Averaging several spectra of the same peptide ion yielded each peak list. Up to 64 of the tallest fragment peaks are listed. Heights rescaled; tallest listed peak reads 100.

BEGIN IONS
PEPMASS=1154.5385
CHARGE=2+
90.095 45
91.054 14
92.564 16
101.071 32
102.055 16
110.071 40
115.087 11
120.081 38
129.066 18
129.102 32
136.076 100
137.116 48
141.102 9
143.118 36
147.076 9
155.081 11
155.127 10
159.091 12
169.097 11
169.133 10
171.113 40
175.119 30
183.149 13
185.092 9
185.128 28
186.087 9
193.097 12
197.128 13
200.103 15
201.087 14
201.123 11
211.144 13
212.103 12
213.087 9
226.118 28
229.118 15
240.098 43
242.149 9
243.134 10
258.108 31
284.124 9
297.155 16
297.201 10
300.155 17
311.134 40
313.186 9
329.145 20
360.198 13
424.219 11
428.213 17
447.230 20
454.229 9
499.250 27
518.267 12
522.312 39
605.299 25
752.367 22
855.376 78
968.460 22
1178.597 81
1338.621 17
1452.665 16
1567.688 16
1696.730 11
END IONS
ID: AVEQALEDNC(+57.02)PLICFSASGGAR
Confidence: 99%
Mods: carbamidomethylation on C10
Share of listed intensity explained: 46%
Protein match: Acetyl-coenzyme A carboxylase carboxyl transferase subunit beta (accD, P0A9Q5)
Peaks accounted for:
ion	m/z
Q immonium	101.071
E immonium	102.055
F immonium	120.081
a2	143.118
b2	171.113
y1	175.119
int. GGA	186.087
b3	300.155
int. EQA-18	311.134
int. QAL	313.186
int. EQA	329.145
y4	360.198
b4	428.213
y5	447.230
b5	499.250
y6	518.267
y7	605.299
y8	752.367
y9	855.376
y10	968.460
y12	1178.597
y13	1338.621
y14	1452.665
y15	1567.688
y16	1696.730

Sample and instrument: Organism(s): Escherichia coli. Fragmentation: HCD.